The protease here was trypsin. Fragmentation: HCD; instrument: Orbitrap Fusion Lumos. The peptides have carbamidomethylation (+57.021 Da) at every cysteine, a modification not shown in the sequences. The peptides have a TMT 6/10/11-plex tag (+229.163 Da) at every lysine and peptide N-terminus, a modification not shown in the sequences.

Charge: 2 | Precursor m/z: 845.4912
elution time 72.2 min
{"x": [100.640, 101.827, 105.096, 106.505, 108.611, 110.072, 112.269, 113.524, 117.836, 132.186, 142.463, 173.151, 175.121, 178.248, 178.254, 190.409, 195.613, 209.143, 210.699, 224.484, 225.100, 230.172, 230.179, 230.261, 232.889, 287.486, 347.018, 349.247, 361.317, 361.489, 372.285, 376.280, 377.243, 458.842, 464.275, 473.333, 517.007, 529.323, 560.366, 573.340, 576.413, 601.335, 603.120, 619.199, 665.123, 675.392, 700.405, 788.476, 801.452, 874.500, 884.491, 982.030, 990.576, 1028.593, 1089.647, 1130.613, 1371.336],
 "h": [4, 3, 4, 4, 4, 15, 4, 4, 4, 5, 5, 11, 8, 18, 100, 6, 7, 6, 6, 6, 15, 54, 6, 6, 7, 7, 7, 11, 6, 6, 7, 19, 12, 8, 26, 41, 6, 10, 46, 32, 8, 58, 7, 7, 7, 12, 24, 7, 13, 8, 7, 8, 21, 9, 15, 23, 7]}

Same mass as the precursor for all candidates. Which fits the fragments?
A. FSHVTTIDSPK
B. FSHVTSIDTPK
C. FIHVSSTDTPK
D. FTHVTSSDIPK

Choose A, FSHVTTIDSPK. The number of matched b and y ions is 13 for A, 9 for B, 3 for C and 4 for D.

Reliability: confident, 99%
Fragment ions: 110.072 Imm-H, 225.100 int. SH, 230.172 intact tag, 349.247 a1, 376.280 y1, 377.243 b1, 464.275 b2, 473.333 y2, 560.366 y3, 573.340 a3, 601.335 b3, 675.392 y4, 700.405 b4, 788.476 y5, 801.452 b5, 884.491 b6-18, 990.576 y7, 1089.647 y8, 1130.613 b8